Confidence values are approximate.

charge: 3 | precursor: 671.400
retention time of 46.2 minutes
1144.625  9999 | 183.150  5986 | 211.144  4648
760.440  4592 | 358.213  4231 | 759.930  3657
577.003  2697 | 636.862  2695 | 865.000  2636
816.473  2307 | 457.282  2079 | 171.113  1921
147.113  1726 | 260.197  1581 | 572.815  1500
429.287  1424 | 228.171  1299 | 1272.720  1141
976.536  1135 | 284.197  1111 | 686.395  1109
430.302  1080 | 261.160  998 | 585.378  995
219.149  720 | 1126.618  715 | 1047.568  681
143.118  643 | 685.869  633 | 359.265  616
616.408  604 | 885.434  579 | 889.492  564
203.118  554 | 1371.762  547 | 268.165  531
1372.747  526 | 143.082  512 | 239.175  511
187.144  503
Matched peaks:
a2	143.118
y1	147.113
b2	171.113
int. LP-28	183.150
int. LP	211.144
int. VK	228.171
y2	260.197
int. LF	261.160
int. GLP	268.165
b3	284.197
int. PLF	358.213
y3	359.265
y4	430.302
int. PLFV	457.282
y12^2	572.815
y17^3	577.003
int. PLFVK	585.378
y6	616.408
y13^2	636.862
y14^2	686.395
y15^2	759.930
y16^2	816.473
y17^2	865.000
y9	889.492
y10	976.536
y11	1047.568
y12-18	1126.618
y12	1144.625
y13	1272.720
Best candidate: LGLPLFVKPASEGSSVAVLK
Confidence: 0.99
Other contenders: none
Modified residues: none
Molecular formula: C94H158N22O26
Monoisotopic mass: 2011.1718 Da
Explained intensity: 85%
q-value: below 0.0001

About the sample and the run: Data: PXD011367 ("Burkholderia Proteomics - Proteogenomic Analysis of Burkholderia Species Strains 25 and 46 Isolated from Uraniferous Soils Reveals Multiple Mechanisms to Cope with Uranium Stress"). Species: Burkholderia sp. H5.7(2011). Two Burkholderia strains isolated from uranium-contaminated soil were grown in microcosms with or without uranyl nitrate to study how they cope with uranium stress. Cell proteomes from treated and untreated cultures at day 1, the time of maximum uranium depletion, were compared by label-free shotgun proteomics alongside genome sequencing. Experimental condition: strain: SRS-46; genome: SAMN08567954; material: cells; treatment: uranyl nitrate; dose: 1000 µM uranium; time: 1 day; medium: 4 M medium with 0.04% yeast extract. The enzyme used for digestion was trypsin. Instrument = Q Exactive.